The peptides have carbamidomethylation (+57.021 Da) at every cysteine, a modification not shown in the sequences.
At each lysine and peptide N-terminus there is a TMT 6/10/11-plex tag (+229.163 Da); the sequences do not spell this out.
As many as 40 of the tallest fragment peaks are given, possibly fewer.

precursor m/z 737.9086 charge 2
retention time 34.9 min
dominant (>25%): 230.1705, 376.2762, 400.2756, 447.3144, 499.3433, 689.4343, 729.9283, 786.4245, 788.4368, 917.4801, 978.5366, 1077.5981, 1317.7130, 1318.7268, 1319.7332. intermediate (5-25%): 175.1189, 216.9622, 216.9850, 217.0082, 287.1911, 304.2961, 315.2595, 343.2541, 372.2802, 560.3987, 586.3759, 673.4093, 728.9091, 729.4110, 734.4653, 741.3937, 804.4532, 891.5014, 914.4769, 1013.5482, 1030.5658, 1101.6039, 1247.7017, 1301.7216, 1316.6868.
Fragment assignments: 175.1189: y1 +R, 343.2541: b1 +L, 786.4245: b5, 914.4769: b6 +Q, 1013.5482: b7 +V, 315.2595: a1, 230.1705: whole tag
Hits: {"LQEADQVLSSR": "probable"}
Calculated monoisotopic mass: 1473.7990 Da; Mass error: +2.5 ppm; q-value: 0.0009; From protein: Golgin subfamily A member 5 (Golga5, Q3ZU82); Position in protein: 306-316; Species: Rattus norvegicus; Observed mass: 1473.803 Da

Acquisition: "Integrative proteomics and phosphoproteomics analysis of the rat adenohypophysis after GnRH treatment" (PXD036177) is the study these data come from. In terms of species, the sample is from Rattus norvegicus. Protein cleavage by trypsin. Mass spectrometer Q Exactive HF, fragmentation HCD.